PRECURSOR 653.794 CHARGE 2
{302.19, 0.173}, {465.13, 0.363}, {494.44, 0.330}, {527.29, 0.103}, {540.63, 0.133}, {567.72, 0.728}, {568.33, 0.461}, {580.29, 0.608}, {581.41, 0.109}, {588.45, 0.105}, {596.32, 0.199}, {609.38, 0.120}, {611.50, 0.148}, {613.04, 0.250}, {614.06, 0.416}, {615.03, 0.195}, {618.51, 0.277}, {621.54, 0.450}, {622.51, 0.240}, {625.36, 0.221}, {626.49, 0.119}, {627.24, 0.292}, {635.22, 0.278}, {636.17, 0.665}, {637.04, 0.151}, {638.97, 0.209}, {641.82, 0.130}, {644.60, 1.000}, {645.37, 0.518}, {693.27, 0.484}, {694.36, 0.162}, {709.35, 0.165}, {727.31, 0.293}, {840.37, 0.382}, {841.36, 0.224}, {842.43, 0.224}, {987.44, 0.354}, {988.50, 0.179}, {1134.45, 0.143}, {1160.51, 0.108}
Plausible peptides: {"ATFFM[Oxidation]IDGNM[Oxidation]K": 0.99}
Mods: oxidation on M5 and oxidation on M10
Calculated monoisotopic mass: 1305.5733 Da
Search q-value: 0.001
Peak labels: b3-H2O 302.19, y4 465.13, y8^2+ 494.44, y9^2+ 567.72, y5 580.29, y5 M+1 581.41, b5-H2O 596.32, y10-H2O^2+ 609.38, b5 614.06, b5 M+1 615.03, y10^2+ 618.51, p-H2O^2+ 644.60, y6 693.27, y6 M+1 694.36, b6-H2O 709.35, b6 727.31, y7 840.37, y7 M+1 841.36, y8 987.44, y8 M+1 988.50, y9 1134.45, b10 1160.51

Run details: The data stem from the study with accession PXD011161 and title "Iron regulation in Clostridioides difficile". Organism: Clostridioides difficile 050-P50-2011. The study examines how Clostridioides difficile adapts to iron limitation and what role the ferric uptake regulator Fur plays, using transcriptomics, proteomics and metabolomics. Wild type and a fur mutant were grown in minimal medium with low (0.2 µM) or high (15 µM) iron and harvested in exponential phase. Experimental condition: material: cells (cytoplasmic proteome); genotype: wild type; treatment: high iron; dose: 15 µM iron; time: exponential growth phase; medium: Clostridium difficile minimal medium (CDMM). The proteins were cleaved with trypsin. Setup: LTQ Orbitrap Elite, CID. Fragment masses are of low resolution, good to about 0.5 m/z.